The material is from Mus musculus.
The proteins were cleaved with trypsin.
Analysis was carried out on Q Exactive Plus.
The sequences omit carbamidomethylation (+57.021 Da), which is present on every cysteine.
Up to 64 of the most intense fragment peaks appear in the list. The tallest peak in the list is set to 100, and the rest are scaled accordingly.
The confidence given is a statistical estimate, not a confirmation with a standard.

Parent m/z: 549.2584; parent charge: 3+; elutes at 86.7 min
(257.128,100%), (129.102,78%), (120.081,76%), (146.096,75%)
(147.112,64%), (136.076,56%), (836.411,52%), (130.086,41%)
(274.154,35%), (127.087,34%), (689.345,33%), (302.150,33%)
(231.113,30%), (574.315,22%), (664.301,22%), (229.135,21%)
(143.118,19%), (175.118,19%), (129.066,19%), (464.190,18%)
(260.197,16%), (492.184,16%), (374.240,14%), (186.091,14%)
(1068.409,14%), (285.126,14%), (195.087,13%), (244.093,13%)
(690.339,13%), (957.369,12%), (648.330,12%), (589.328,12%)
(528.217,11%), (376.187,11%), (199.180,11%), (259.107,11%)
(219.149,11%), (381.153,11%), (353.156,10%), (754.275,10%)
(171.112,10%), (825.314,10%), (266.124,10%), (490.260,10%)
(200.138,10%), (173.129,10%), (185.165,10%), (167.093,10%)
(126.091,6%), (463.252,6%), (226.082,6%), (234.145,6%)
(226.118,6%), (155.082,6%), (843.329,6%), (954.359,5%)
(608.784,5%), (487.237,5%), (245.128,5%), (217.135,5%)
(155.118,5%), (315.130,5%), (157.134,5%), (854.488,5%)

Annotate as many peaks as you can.
147.112 = y1 +K | 260.197 = y2 +I | 374.240 = y3 +N | 574.315 = y5 +AE | 689.345 = y6 +D | 836.411 = y7 +F | 487.237 = y8++ +H | 608.784 = y11++ +DAG | 155.082 = b1 +(+26.02)-Q | 302.150 = b2 +F | 129.102 = y1-H2O | 130.086 = y1-NH3 | 664.301 = y12-NH3++ | 285.126 = b2-NH3 | 127.087 = a1 | 274.154 = a2 | 244.093 = DAG internal | 266.124 = AGH internal | 315.130 = QDA internal | 381.153 = DAGH internal | 120.081 = imm(F)

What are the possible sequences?
#1 (+26.02)-QFQDAGHFDAENIK | 85%

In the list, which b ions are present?
b1 and b2.